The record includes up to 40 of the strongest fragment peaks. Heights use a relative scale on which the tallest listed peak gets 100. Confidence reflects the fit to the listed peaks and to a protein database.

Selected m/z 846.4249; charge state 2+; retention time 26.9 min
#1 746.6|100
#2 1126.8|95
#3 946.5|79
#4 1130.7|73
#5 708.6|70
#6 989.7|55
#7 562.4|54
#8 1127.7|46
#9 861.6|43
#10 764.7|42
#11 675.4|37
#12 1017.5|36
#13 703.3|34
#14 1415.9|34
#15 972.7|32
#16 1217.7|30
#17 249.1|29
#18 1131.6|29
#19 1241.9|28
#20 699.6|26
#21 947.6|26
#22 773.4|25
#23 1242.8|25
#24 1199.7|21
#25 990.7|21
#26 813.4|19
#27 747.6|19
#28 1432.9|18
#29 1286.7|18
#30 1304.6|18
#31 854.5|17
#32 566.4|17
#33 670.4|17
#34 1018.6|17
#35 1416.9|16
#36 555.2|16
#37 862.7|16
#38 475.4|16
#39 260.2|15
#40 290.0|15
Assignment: YIC[Propionamide]DHQDALSSKLK - 75% / none of these - 25%
Annotation:
* 746.6 = y7
* 1126.8 = y10
* 946.5 = b7
* 1130.7 = b9
* 708.6 = y12^2
* 989.7 = y9
* 562.4 = y5
* 1127.7 = y10 13C
* 861.6 = y8
* 675.4 = y6 or a5
* 1017.5 = b8
* 703.3 = b5
* 1415.9 = y12
* 1217.7 = b10
* 1131.6 = b9 13C
* 1241.9 = y11
* 699.6 = y12-H2O^2
* 947.6 = b7 13C
* 773.4 = b13^2
* 1242.8 = y11 13C
* 1199.7 = b10-H2O
* 990.7 = y9 13C
* 813.4 = b6-H2O
* 747.6 = y7 13C
* 1432.9 = b12
* 1286.7 = b11-H2O
* 1304.6 = b11
* 566.4 = b4
* 1018.6 = b8 13C
* 1416.9 = y12 13C
* 862.7 = y8 13C
* 475.4 = y4
* 260.2 = y2

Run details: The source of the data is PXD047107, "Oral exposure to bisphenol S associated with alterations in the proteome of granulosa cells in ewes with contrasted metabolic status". The sample analysed here came from Ovis aries. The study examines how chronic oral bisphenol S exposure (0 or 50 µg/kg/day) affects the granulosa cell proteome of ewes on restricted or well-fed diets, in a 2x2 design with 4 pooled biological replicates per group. Recorded for this sample: strain: Ile-de-France; material: granulosa cells from preovulatory follicles; fraction: gel band 2. Protease: trypsin. Which instrument? LTQ Orbitrap Velos. Fragment m/z values are accurate only to about 0.5.